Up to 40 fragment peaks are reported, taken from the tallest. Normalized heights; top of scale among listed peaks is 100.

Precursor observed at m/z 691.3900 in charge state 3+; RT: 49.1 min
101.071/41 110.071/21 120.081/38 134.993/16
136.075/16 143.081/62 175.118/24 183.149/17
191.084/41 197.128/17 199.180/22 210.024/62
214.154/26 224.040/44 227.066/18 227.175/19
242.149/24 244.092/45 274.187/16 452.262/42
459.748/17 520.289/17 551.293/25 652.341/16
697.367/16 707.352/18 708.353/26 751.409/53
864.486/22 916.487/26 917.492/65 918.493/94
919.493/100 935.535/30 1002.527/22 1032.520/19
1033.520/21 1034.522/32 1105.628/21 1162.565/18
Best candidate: QIDVLVNNAGLALGLEPAHK
ID confidence: 90%
Modified residues: none | Chemical formula: C92H154N26O28 | Monoisotopic mass: 2071.1426 Da | Intensity explained: 39% | Bonds covered: 6 of 19 | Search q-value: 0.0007 | Neutral mass: 2071.148 Da
What each peak is:
101.071/41 [a1] 110.071/21 [imm H] 120.081/38 [?] 134.993/16 [?]
136.075/16 [?] 143.081/62 [?] 175.118/24 [?] 183.149/17 [?]
191.084/41 [?] 197.128/17 [?] 199.180/22 [?] 210.024/62 [?]
214.154/26 [a2] 224.040/44 [?] 227.066/18 [?] 227.175/19 [?]
242.149/24 [b2] 244.092/45 [?] 274.187/16 [?] 452.262/42 [y4]
459.748/17 [y9-NH3++] 520.289/17 [?] 551.293/25 [?] 652.341/16 [?]
697.367/16 [?] 707.352/18 [?] 708.353/26 [?] 751.409/53 [y7]
864.486/22 [y8] 916.487/26 [?] 917.492/65 [?] 918.493/94 [y9-NH3]
919.493/100 [y9-NH3 13C] 935.535/30 [y9] 1002.527/22 [?] 1032.520/19 [?]
1033.520/21 [?] 1034.522/32 [?] 1105.628/21 [y11] 1162.565/18 [?]

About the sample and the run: Digestion of the proteins employed trypsin. Tandem mass spectra were obtained on Q Exactive HF.